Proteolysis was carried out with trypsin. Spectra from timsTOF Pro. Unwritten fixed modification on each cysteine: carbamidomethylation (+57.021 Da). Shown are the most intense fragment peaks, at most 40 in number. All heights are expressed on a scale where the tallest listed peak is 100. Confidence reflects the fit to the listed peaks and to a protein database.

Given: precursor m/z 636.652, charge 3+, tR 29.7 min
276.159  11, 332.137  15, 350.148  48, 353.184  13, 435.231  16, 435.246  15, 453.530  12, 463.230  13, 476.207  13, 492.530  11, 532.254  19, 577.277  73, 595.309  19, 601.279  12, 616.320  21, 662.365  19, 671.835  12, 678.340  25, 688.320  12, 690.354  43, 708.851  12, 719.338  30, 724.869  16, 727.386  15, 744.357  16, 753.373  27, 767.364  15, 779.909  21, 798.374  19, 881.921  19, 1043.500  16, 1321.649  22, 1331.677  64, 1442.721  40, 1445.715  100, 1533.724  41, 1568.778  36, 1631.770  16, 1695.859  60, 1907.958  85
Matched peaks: 276.159 = y(2) +EK, 719.338 = y(6), 1331.677 = y(11), 1445.715 = y(12) +N, 779.909 = y(13)^2 +I, 1695.859 = y(14) +H, 350.148 = b(3) +[Gln->pyro-Glu]-QTH, 463.230 = b(4) +I, 577.277 = b(5) +N, 690.354 = b(6) +L, 595.309 = b(10)^2, 1533.724 = b(13) +PSC, 767.364 = b(13)^2, 601.279 = y(10)-NH3^2, 332.137 = b(3)-H2O, 678.340 = b(12)-H2O^2, 662.365 = a(6)
Peptide: [Gln->pyro-Glu]-QTHINLQSQRPSCVEK - confident, 99%
Cleavages seen: 8 of 15
Source protein: C3/C5 convertase (si:ch1073-280e3.1, A0A8C9ZQZ6)
Position in protein: 646-661
Neutral mass: 1906.934 Da
Order taken from the database: Q1-T2, Q7-R10, P11-C13, E15-K16